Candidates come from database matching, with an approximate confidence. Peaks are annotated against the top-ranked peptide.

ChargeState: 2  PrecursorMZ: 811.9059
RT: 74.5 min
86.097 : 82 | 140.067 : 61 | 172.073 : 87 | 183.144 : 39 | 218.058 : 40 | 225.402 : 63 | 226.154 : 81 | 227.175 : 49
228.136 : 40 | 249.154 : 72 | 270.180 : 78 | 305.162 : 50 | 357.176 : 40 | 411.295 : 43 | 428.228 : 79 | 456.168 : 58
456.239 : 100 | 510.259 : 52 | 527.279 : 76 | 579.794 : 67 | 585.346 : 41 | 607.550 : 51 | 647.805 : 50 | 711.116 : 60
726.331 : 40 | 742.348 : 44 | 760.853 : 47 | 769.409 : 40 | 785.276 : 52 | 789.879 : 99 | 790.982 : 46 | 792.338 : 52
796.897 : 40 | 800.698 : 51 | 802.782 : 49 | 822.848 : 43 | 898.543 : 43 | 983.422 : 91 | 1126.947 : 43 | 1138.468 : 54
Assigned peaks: 510.26 = y_4, 983.42 = y_9, 270.18 = b_3 +VGL, 456.24 = b_5 +AD, 527.28 = b_6 +A, 357.18 = internal-GLAD, 86.10 = Imm-L/I
Putative IDs:
#1 VGLADAIDADTAEFSK: probable, 90%
Mods: none | Precursor mass error: +8.4 ppm | Cleavages seen: 5 of 15 | Observed mass: 1621.797 Da

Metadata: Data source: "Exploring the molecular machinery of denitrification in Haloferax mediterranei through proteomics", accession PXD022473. organism=Haloferax mediterranei ATCC 33500. Conditions of this sample: strain: R-4 (ATCC 33500); material: membrane fraction (detergent micelles); genotype: wild type; treatment: anaerobic with 50 mM nitrate (denitrifying); time: 6 days anaerobic incubation; medium: 20% salt water with 0.5% yeast extract; extract: Triton X-100 solubilised membrane proteins; method: reversed-phase peptide LC, positive ESI QTOF, Auto MS/MS. For digestion, trypsin was used. The experiment used CID for fragmentation.